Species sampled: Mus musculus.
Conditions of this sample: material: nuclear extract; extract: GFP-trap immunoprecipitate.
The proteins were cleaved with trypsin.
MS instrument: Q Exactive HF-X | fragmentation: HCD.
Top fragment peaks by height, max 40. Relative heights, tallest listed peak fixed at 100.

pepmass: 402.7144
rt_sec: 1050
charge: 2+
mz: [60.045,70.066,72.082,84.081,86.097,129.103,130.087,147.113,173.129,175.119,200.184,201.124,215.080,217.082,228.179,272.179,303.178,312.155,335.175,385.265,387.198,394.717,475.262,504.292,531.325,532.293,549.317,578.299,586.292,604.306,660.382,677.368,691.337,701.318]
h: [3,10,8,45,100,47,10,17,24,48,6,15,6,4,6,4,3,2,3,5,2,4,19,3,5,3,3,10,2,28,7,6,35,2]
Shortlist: {"LSEATQR": "almost certain, 99%"}
Modified residues: none
Calculated monoisotopic mass: 803.4137 Da
Precursor mass error: +0.6 ppm
Bonds covered: 5 of 6
Protein match: Uveal autoantigen with coiled-coil domains and ankyrin repeats (Uaca, Q8CGB3)
Measured neutral mass: 803.414 Da
Order taken from the database: A4-T5
Interpreted peaks: 60.045 is immonium S | 86.097 is immonium L/I | 173.129 is a2 | 175.119 is y1 | 201.124 is b2 | 217.082 is int. SE | 303.178 is y2 | 312.155 is b3-H2O | 387.198 is y3-NH3 | 475.262 is y4 | 586.292 is y5-H2O | 604.306 is y5 | 691.337 is y6